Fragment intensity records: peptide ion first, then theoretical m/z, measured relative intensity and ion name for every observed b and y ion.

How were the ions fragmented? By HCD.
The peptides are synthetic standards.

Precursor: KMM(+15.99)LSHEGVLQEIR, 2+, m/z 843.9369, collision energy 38
175.119:40 <y1>
260.143:4 <b2>
288.203:64 <y2>
407.178:7 <b3>
417.246:9 <y3>
540.793:19 <y9++>
545.304:13 <y4>
584.309:12 <y10++>
607.294:4 <b5>
640.852:4 <y11++>
658.388:26 <y5>
714.369:4 <y12++>
744.353:5 <b6>
757.457:11 <y6>
779.889:4 <y13++>
814.478:100 <y7>
943.521:79 <y8>
1080.580:65 <y9>
1167.612:75 <y10>
1280.696:26 <y11>

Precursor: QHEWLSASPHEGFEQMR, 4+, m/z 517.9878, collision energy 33
175.119:49 <y1>
266.125:21 <b2>
395.167:47 <b3>
434.218:21 <y3>
517.230:100 <y8++>
565.756:62 <y9++>
581.247:28 <b4>
609.272:32 <y10++>
688.307:48 <y12++>
694.331:23 <b5>
767.350:65 <y6>
896.393:68 <y7>
1033.452:22 <y8>
1130.505:9 <y9>

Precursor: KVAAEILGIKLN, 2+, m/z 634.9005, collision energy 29
133.061:7 <y1>
228.171:22 <b2>
246.145:18 <y2>
299.208:14 <b3>
370.245:9 <b4>
374.240:53 <y3>
391.742:1 <b8++>
448.284:1 <b9++>
487.324:6 <y4>
499.287:14 <b5>
512.332:8 <b10++>
544.345:30 <y5>
568.874:100 <b11++>
612.372:25 <b6>
657.429:24 <y6>
725.456:27 <b7>
770.513:12 <y7>
782.477:19 <b8>
895.561:75 <b9>
899.556:12 <y8>
970.593:13 <y9>
1023.656:15 <b10>
1041.630:45 <y10>
1140.699:17 <y11>

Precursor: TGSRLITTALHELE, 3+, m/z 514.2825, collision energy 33
148.060:100 <y1>
159.076:12 <b2>
258.150:6 <b5++>
261.145:16 <y2>
365.216:6 <b7++>
402.210:12 <b4>
515.294:36 <b5>
527.246:26 <y4>
576.330:22 <b11++>
628.378:53 <b6>
640.330:19 <y5>
640.852:36 <b12++>
691.886:7 <y12++>
697.394:11 <b13++>
711.367:30 <y6>
720.396:19 <y13++>
729.425:11 <b7>
812.415:29 <y7>
830.473:8 <b8>
913.463:17 <y8>
1014.594:20 <b10>

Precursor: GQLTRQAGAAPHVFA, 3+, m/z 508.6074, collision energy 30
186.087:100 <b2>
237.123:17 <y2>
278.664:2 <b5++>
285.655:1 <y5++>
299.171:8 <b3>
321.174:2 <y6++>
336.192:4 <y3>
342.693:1 <b6++>
356.692:1 <y7++>
378.212:3 <b7++>
406.722:1 <b8++>
442.241:3 <b9++>
473.251:10 <y4>
477.759:1 <b10++>
526.286:2 <b11++>
556.320:6 <b5>
562.802:5 <y11++>
570.303:45 <y5>
594.815:6 <b12++>
613.325:35 <y12++>
641.341:11 <y6>
669.867:63 <y13++>
684.379:7 <b6>
712.378:5 <y7>
755.416:4 <b7>
812.437:5 <b8>
840.436:4 <y9>
883.474:4 <b9>
954.512:5 <b10>

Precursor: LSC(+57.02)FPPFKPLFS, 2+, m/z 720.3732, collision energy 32
106.050:1 <y1>
201.123:11 <b2>
253.118:12 <y2>
361.154:23 <b3>
418.239:3 <y7++>
463.255:16 <y4>
466.766:22 <y8++>
489.249:4 <b8++>
508.222:6 <b4>
591.350:6 <y5>
738.419:3 <y6>
835.471:17 <y7>
849.396:3 <b7>
932.524:100 <y8>
1079.592:6 <y9>
1239.623:2 <y10>

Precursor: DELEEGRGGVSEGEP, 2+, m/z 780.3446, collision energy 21
116.071:51 <y1>
245.077:8 <b2>
302.135:4 <y3>
358.161:8 <b3>
431.177:2 <y4>
487.203:6 <b4>
518.209:7 <y5>
565.260:2 <b11++>
616.246:6 <b5>
629.781:3 <b12++>
658.292:17 <b13++>
722.813:100 <b14++>
829.369:7 <b7>
943.412:3 <b9>
944.443:5 <y10>
1042.480:20 <b10>
1073.486:5 <y11>
1129.512:6 <b11>
1202.528:3 <y12>
1258.555:8 <b12>
1315.576:4 <b13>
1315.612:4 <y13>
1444.619:24 <b14>

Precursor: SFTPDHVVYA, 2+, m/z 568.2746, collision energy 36
235.108:100 <b2>
253.118:83 <y2>
336.155:17 <b3>
685.294:30 <b6>
784.362:40 <b7>
800.394:11 <y7>
883.431:27 <b8>
901.441:11 <y8>

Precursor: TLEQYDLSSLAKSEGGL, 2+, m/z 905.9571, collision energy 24
132.102:11 <y1>
189.123:8 <y2>
215.139:66 <b2>
246.145:21 <y3>
344.182:41 <b3>
375.187:8 <y4>
462.219:24 <y5>
472.240:42 <b4>
590.314:68 <y6>
635.304:26 <b5>
661.352:78 <y7>
670.341:3 <y13++>
675.351:3 <b12++>
718.867:4 <b13++>
734.370:18 <y14++>
750.330:29 <b6>
774.436:34 <y8>
783.388:12 <b14++>
798.891:32 <y15++>
811.899:11 <b15++>
840.410:10 <b16++>
855.433:4 <y16++>
861.468:67 <y9>
863.415:23 <b7>
948.500:100 <y10>
950.447:12 <b8>
1037.479:4 <b9>
1061.584:38 <y11>
1150.563:6 <b10>
1176.611:66 <y12>
1221.600:12 <b11>
1339.674:54 <y13>
1349.695:3 <b12>
1436.727:7 <b13>
1467.733:19 <y14>
1565.769:9 <b14>
1596.775:18 <y15>

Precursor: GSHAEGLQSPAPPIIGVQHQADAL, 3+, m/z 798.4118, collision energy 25
132.102:2 <y1>
203.139:4 <y2>
482.199:6 <b5>
482.728:4 <b10++>
566.773:6 <b12++>
652.305:6 <b7>
654.321:5 <y6>
671.841:6 <b14++>
679.875:100 <y13++>
763.920:6 <y15++>
780.363:8 <b8>
782.379:5 <y7>
867.396:22 <b9>
938.469:12 <y9>
1035.485:57 <b11>
1051.553:9 <y10>
1096.048:10 <b22++>
1131.567:6 <b23++>
1261.690:11 <y12>
1358.743:19 <y13>

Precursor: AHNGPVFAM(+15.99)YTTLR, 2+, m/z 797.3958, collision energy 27
175.119:6 <y1>
209.103:100 <b2>
288.203:1 <y2>
323.146:32 <b3>
380.168:20 <b4>
389.251:3 <y3>
490.298:3 <y4>
576.289:8 <b6>
607.816:5 <y10++>
636.326:3 <y11++>
653.362:6 <y5>
693.348:8 <y12++>
723.357:8 <b7>
761.877:27 <y13++>
794.394:2 <b8>
800.397:6 <y6>
871.434:15 <y7>
941.430:2 <b9>
1018.503:17 <y8>
1104.493:2 <b10>
1117.571:3 <y9>
1214.624:22 <y10>
1271.645:40 <y11>
1306.589:1 <b12>
1385.688:60 <y12>
1419.673:2 <b13>

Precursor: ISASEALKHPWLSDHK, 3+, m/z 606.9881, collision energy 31
147.113:32 <y1>
201.123:42 <b2>
272.160:1 <b3>
284.172:78 <y2>
393.201:2 <y6++>
399.199:3 <y3>
441.727:29 <y7++>
486.231:13 <y4>
488.235:2 <b5>
510.257:5 <y8++>
559.272:10 <b6>
574.304:6 <y9++>
610.825:5 <b11++>
630.846:4 <y10++>
666.365:20 <y11++>
667.367:8 <b12++>
672.356:5 <b7>
730.886:13 <y12++>
768.396:12 <b14++>
774.402:39 <y13++>
785.394:19 <y6>
809.920:59 <y14++>
853.436:100 <y15++>
882.447:64 <y7>
937.510:4 <b9>
1019.506:25 <y8>
1147.601:9 <y9>
1220.642:3 <b11>